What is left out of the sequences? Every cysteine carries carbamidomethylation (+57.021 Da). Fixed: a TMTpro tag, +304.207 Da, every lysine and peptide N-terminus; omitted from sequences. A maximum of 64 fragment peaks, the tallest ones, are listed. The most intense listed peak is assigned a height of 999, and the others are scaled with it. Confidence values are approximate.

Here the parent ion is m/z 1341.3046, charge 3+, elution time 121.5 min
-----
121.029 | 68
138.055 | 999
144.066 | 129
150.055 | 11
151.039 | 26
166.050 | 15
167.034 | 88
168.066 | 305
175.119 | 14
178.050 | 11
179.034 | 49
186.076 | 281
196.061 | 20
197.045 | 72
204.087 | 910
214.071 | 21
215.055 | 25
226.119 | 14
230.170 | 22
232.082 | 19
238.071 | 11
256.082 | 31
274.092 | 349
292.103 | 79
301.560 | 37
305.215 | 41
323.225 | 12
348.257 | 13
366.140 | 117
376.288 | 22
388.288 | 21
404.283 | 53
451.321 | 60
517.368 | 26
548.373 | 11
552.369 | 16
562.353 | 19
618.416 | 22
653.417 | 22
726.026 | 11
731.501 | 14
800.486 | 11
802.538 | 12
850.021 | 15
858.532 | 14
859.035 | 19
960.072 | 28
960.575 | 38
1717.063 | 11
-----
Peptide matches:
1. VLTLANFTTK carrying about 2305 Da of N-glycan of unsettled composition, taking the precursor as the M+1 isotope peak, probability 90%
Neutral mass: 4020.892 Da
Peak labels:
-----
121.029 | 68 ?
138.055 | 999 HexNAc fragment
144.066 | 129 HexNAc fragment
150.055 | 11 ?
151.039 | 26 ?
166.050 | 15 ?
167.034 | 88 ?
168.066 | 305 HexNAc-2H2O
175.119 | 14 ?
178.050 | 11 ?
179.034 | 49 ?
186.076 | 281 HexNAc-H2O
196.061 | 20 ?
197.045 | 72 ?
204.087 | 910 HexNAc
214.071 | 21 ?
215.055 | 25 ?
226.119 | 14 ?
230.170 | 22 ?
232.082 | 19 ?
238.071 | 11 ?
256.082 | 31 ?
274.092 | 349 ?
292.103 | 79 ?
301.560 | 37 ?
305.215 | 41 whole tag
323.225 | 12 ?
348.257 | 13 ?
366.140 | 117 HexHexNAc
376.288 | 22 a1
388.288 | 21 ?
404.283 | 53 b1
451.321 | 60 y1
517.368 | 26 b2
548.373 | 11 ?
552.369 | 16 y2
562.353 | 19 ?
618.416 | 22 b3
653.417 | 22 y3
726.026 | 11 ?
731.501 | 14 b4
800.486 | 11 y4
802.538 | 12 b5
850.021 | 15 ?
858.532 | 14 Y0^2
859.035 | 19 Y0^2 isotope
960.072 | 28 Y1^2
960.575 | 38 Y1^2 isotope
1717.063 | 11 ?
-----

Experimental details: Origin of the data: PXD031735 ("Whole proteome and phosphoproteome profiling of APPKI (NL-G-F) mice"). Organism(s): Mus musculus. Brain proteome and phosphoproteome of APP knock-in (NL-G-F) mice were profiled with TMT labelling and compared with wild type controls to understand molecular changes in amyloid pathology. Sample conditions: material: brain. The proteins had been digested by trypsin. Mass spectrometer Q Exactive HF, fragmentation HCD.